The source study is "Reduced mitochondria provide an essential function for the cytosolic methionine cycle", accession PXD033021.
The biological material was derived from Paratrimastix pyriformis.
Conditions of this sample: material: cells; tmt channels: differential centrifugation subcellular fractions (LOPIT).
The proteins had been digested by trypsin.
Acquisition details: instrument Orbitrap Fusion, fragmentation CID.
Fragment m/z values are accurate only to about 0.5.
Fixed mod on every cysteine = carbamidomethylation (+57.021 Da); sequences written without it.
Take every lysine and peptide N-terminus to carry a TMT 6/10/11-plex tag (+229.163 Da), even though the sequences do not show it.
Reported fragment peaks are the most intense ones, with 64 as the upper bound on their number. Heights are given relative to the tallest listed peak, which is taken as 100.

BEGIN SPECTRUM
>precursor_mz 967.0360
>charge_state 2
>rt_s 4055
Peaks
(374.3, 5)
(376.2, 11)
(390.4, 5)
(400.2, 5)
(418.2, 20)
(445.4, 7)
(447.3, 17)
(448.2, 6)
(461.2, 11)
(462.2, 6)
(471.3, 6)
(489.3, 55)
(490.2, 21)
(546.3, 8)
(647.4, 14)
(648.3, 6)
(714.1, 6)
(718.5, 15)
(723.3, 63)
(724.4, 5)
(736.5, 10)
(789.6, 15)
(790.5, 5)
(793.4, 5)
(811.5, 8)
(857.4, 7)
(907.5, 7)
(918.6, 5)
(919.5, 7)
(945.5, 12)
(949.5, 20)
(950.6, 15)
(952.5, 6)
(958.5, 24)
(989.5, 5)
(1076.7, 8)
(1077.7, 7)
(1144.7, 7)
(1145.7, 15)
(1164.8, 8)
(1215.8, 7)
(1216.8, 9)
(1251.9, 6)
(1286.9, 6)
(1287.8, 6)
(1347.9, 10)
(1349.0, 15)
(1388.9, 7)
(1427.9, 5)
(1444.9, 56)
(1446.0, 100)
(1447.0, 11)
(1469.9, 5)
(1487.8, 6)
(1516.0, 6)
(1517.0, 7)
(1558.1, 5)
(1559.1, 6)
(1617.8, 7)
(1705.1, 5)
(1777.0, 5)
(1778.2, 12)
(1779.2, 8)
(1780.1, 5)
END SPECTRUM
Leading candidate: STAPPSSSAEAATVAK
Confidence in the match: 0.99
Could also be: none found
Modifications: only the fixed ones | Monoisotopic mass: 1932.0570 Da | Intensity explained: 52% | Bond coverage: 12 of 15 | Protein: Uncharacterized protein (PAPYR_9879, A0ABQ8UB17) | Position in protein: 627-642 | Taxon: Paratrimastix pyriformis | Order taken from the database: S1-T2, P5-S7
Fragment annotation: {"y13^2": 723.3, "y13": 1444.9, "b3": 489.3, "b3+i": 490.2, "b2": 418.2, "y2": 447.3, "y5": 718.5, "y10-H2O": 1145.7, "y6": 789.6, "y4": 647.4, "a3": 461.2, "y1": 376.2, "y12": 1347.9, "y9": 1076.7, "y3": 546.3, "b11": 1215.8, "b10": 1144.7, "b7": 857.4, "y2+i": 448.2, "b3-H2O": 471.3, "y4+i": 648.3, "y14": 1516.0, "a2": 390.4, "b2-H2O": 400.2, "y13-NH3": 1427.9, "y6+i": 790.5, "b15": 1558.1, "y8": 989.5, "y7": 918.6}